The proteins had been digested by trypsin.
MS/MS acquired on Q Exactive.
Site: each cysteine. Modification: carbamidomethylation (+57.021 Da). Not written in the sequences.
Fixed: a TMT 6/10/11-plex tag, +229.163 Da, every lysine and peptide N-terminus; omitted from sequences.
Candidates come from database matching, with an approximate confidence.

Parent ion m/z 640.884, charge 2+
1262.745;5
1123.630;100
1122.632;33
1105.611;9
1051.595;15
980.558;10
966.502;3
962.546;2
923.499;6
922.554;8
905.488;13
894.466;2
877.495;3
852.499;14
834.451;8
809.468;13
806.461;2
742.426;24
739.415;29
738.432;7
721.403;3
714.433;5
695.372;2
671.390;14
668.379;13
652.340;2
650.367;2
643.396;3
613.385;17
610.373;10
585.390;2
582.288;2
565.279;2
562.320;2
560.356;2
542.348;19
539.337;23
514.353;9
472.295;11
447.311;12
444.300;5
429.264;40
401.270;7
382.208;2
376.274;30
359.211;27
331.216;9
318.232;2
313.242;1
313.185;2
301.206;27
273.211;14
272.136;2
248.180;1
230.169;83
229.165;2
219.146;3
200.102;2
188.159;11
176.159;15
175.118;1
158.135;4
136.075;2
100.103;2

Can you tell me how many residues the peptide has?
7 amino acid residues.

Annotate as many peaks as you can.
376.274 -> y_1; 539.337 -> y_2; 668.379 -> y_3; 739.415 -> y_4; 852.499 -> y_5; 980.558 -> y_6; 301.206 -> b_1; 429.264 -> b_2; 542.348 -> b_3; 613.385 -> b_4; 742.426 -> b_5; 905.488 -> b_6; 650.367 -> y_3-H2O; 721.403 -> y_4-H2O; 962.546 -> y_6-H2O; 273.211 -> a_1; 401.270 -> a_2; 514.353 -> a_3; 585.390 -> a_4; 714.433 -> a_5; 877.495 -> a_6; 313.185 -> QIA internal; 136.075 -> imm. Y; 230.169 -> tag ion

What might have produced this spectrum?
AQIAEYK (confidence 0.99)

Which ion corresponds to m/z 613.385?
The ion observed at m/z 613.385 is b_4. It represents the first 4 residues (AQIA), charge 1+.

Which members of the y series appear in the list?
y1, y2, y3, y4, y5 and y6.

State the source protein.
EF-hand domain-containing protein (NEMVEDRAFT_v1g236522, A7RPP0), residues 8 to 14.